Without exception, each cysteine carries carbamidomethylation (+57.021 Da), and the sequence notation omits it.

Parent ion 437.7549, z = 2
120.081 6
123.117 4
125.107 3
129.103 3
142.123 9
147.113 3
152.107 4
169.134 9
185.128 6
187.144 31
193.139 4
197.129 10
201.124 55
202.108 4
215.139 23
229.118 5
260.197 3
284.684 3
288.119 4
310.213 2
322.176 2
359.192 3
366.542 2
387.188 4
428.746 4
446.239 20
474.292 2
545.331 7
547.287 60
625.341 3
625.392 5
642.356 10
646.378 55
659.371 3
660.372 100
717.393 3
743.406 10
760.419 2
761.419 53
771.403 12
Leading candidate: LTLTFNR(+10) - 99%
Modifications: a heavy SILAC label on R7
Chemical formula: C33[13C]6H65N7[15N]4O11
Cleavages seen: 5 of 6
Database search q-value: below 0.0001
From protein: ATP synthase F(1) complex subunit gamma, mitochondrial (ATP5F1C, P36542)
Species: Homo sapiens
Observed mass: 873.495 Da
Matched peaks: 185.128 y1 +R(+10); 446.239 y3 +FN; 547.287 y4 +T; 660.372 y5 +L; 761.419 y6 +T; 215.139 b2 +LT; 642.356 y5-H2O; 322.176 y5-NH3^2+; 743.406 y6-H2O; 197.129 b2-H2O; 310.213 b3-H2O; 187.144 a2; 428.746 parent-H2O^2+; 120.081 immonium F

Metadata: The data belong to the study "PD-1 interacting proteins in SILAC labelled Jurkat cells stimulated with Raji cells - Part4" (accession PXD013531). The sample was sourced from Homo sapiens. The study identifies proteins that interact with PD-1 in Jurkat T cells expressing Twin-Strep-tagged PD-1 after contact with SILAC heavy-labelled Raji B cells, expressing or lacking PD-L1, that present the superantigen SEE. Cells were analysed before stimulation and after 2 min of stimulation, in three independent replicates. Conditions of this sample: strain: Jurkat T cells with heavy-labelled Raji B cells; material: PD-1-OST affinity-purified complexes from cell lysate; extract: Strep-Tactin affinity purification. Proteolysis was carried out with trypsin. Measurements were performed with Orbitrap Fusion Lumos as the instrument. Peaks come from MaxQuant's processed lists, in which most multiply charged fragments are given as 1+.